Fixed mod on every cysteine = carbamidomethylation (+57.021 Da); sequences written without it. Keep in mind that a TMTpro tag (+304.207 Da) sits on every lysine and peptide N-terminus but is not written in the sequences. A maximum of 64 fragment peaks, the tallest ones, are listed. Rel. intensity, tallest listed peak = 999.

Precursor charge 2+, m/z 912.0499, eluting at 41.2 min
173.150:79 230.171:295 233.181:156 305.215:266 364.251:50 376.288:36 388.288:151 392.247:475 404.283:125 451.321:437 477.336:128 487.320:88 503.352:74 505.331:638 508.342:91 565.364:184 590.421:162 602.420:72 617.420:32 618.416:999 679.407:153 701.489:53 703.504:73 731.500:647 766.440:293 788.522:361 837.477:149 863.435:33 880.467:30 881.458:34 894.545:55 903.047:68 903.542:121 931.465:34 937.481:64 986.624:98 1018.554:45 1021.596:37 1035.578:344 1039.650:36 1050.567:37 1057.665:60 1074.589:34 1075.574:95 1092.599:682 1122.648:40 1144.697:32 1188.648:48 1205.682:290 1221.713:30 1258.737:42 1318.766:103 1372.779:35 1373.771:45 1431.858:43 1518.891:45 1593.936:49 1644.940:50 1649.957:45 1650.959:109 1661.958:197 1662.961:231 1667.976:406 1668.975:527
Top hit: SLLLGPTASNNK - high
Chemical formula: C68[13C]14H141N17[15N]4O24
Precursor mass error: +2.4 ppm
Intensity explained: 69%
Bonds covered: 10 of 11
Order not fixed by the main ion series: P6-T7
Peak annotations:
* 305.215 = cleaved tag
* 364.251 = a1
* 392.247 = b1
* 451.321 = y1
* 477.336 = a2
* 487.320 = b2-H2O
* 505.331 = b2
* 565.364 = y2
* 590.421 = a3
* 618.416 = b3
* 679.407 = y3
* 703.504 = a4
* 731.500 = b4
* 766.440 = y4
* 788.522 = b5
* 837.477 = y5
* 903.047 = precursor-H2O++
* 903.542 = precursor-NH3++
* 986.624 = b7
* 1018.554 = y7-NH3
* 1035.578 = y7
* 1039.650 = b8-H2O
* 1057.665 = b8
* 1074.589 = y8-H2O
* 1075.574 = y8-NH3
* 1092.599 = y8
* 1144.697 = b9
* 1188.648 = y9-NH3
* 1205.682 = y9
* 1258.737 = b10
* 1318.766 = y10
* 1372.779 = b11
* 1431.858 = y11

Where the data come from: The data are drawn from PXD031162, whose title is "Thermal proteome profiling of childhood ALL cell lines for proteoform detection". The biological material was derived from Homo sapiens. Proteins were cut into peptides with trypsin. Fragment spectra were generated by HCD and measured on Q Exactive HF.